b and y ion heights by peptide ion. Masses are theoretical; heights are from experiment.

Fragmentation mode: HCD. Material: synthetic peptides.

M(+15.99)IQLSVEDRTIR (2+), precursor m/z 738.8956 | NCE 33
175.119 86 y1
261.127 18 b2
288.203 11 y2
389.185 38 b3
389.251 23 y3
444.749 5 y7^2
488.265 10 y8^2
502.269 10 b4
544.807 13 y9^2
545.352 100 y4
589.301 4 b5
608.836 24 y10^2
660.379 22 y5
665.378 24 y11^2
789.421 4 y6
888.490 6 y7
932.439 5 b8
975.522 15 y8
1088.606 12 y9
1216.664 9 y10
1302.672 8 b11

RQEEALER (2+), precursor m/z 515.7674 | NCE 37
175.119 100 y1
304.162 7 y2
414.210 8 b3
543.252 27 b4
614.289 30 b5
617.325 9 y5
727.373 16 b6
856.416 26 b7
874.427 20 y7

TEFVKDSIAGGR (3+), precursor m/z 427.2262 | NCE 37
175.119 37 y1
180.603 2 y4^2
231.098 54 b2
232.140 6 y2
289.162 49 y3
303.168 2 b5^2
360.199 100 y4
378.166 14 b3
402.222 15 y8^2
473.283 15 y5
477.234 3 b4
525.291 3 y10^2
553.280 5 b11^2
560.315 65 y6
675.342 68 y7
803.437 42 y8
807.388 4 b7
902.505 6 y9

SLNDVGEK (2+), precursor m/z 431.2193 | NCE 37
147.113 41 y1
201.123 23 b2
276.155 18 y2
315.166 8 b3
333.177 100 y3
430.193 1 b4
432.245 82 y4
529.262 1 b5
547.272 26 y5
661.315 77 y6
774.399 4 y7

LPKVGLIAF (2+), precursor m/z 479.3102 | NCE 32
166.086 100 y1
211.144 4 b2
237.123 51 y2
339.239 6 b3
422.768 4 y8^2
495.329 11 b5
608.413 58 b6
721.497 38 b7
747.476 7 y7
792.534 20 b8
844.529 17 y8